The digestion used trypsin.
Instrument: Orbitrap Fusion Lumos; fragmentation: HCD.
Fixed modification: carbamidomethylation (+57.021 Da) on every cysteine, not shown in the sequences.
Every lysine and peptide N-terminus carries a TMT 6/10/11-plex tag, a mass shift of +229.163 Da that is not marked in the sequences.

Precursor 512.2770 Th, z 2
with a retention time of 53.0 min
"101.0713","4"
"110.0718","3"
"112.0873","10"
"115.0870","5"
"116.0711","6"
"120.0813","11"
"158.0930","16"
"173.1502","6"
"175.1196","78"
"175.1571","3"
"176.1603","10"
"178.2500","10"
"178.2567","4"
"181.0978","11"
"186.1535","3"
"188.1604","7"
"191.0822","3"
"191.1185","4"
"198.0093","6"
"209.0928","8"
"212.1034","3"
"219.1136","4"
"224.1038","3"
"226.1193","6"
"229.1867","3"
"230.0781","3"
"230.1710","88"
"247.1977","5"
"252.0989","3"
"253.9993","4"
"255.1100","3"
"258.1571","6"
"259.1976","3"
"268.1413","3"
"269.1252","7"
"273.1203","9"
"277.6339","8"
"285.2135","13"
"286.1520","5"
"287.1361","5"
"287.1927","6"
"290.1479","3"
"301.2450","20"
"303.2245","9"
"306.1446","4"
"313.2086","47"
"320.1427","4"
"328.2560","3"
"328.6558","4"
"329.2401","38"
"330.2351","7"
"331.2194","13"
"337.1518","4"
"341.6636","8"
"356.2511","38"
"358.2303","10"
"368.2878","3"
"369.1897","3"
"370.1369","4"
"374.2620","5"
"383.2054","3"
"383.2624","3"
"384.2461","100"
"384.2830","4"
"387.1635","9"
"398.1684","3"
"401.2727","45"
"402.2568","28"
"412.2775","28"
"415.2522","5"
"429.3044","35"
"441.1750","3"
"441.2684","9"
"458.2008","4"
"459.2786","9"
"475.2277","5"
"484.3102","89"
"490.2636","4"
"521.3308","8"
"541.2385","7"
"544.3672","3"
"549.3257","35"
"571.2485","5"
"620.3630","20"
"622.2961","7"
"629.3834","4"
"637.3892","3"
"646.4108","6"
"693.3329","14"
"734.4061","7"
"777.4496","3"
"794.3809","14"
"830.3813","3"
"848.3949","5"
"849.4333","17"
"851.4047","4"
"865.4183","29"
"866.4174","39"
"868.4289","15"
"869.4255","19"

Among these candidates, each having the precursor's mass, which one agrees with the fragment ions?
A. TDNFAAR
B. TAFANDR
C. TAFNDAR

Which one? B, TAFANDR.

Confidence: 99%
Labelled peaks:
175.1196 y1
290.1479 y2
475.2277 y4
622.2961 y5
693.3329 y6
331.2194 b1
402.2568 b2
549.3257 b3
620.3630 b4
734.4061 b5
849.4333 b6
158.0930 y1-NH3
273.1203 y2-NH3
387.1635 y3-NH3
458.2008 y4-NH3
384.2461 b2-H2O
303.2245 a1
374.2620 a2
521.3308 a3
112.0873 immonium R-NH3
120.0813 immonium F
230.1710 tag ion